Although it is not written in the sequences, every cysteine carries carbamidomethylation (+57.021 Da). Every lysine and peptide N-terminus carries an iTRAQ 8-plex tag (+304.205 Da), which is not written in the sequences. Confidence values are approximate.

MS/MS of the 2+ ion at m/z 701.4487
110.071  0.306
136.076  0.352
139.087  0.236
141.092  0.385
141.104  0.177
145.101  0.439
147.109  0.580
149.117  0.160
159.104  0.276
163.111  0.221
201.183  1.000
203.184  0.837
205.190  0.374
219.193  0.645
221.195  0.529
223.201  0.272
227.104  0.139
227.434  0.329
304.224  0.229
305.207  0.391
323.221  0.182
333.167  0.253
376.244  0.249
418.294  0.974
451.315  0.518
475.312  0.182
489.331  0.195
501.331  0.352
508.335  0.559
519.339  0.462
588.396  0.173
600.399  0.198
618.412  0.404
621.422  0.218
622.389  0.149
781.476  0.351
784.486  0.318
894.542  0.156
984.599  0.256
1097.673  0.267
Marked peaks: Y immonium 136.076 | b1 418.294 | y1 451.315 | b2-18 501.331 | y2 508.335 | b2 519.339 | b3-18 600.399 | b3 618.412 | y3 621.422 | b4 781.476 | y4 784.486 | y6 984.599
What it could be:
- LTVYLGK - 0.99
Formula: C52[13C]14H112N14[15N]2O16; Theoretical neutral mass: 1400.8853 Da; Error: -1.7 ppm

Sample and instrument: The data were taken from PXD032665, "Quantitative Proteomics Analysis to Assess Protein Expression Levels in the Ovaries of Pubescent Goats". organism=Capra hircus. Sample details: strain: Anhui white goat; material: ovary; itraq mix: prepubertal and pubertal ovaries. Protease: trypsin. The mass spectrometer used for acquisition was Q Exactive HF.